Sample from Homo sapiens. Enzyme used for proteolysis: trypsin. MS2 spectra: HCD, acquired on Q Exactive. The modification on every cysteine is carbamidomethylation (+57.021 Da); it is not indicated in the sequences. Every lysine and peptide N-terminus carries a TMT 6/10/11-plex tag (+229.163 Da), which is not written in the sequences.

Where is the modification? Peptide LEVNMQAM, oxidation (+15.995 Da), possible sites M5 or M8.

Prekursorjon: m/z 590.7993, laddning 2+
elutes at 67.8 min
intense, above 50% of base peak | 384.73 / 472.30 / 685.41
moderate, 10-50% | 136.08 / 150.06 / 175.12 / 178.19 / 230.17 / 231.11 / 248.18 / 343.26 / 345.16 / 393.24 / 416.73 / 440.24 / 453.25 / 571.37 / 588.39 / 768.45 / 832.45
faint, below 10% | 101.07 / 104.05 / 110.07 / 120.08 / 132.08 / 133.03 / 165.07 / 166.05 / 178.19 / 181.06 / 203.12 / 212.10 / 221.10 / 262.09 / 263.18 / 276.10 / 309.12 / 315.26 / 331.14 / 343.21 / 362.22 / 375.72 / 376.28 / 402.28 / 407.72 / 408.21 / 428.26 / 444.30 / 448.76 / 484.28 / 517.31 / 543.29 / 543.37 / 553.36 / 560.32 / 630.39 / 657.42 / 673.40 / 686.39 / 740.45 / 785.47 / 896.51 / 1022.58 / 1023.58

Result: site M5, LEVNM(ox)QAM. The ions y1 at 150.06, y2 at 221.10 and b5 at 832.45 fit M5 and not M8.

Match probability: 99%
Assignments: 101.07 -> imm(Q), 104.05 -> imm(M), 150.06 -> y1, 221.10 -> y2, 230.17 -> cleaved tag, 315.26 -> a1, 331.14 -> y3-H2O, 343.26 -> b1, 444.30 -> a2, 472.30 -> b2, 543.37 -> a3, 553.36 -> b3-H2O, 571.37 -> b3, 657.42 -> a4, 685.41 -> b4, 768.45 -> b5-CH4SO, 832.45 -> b5, 896.51 -> b6-CH4SO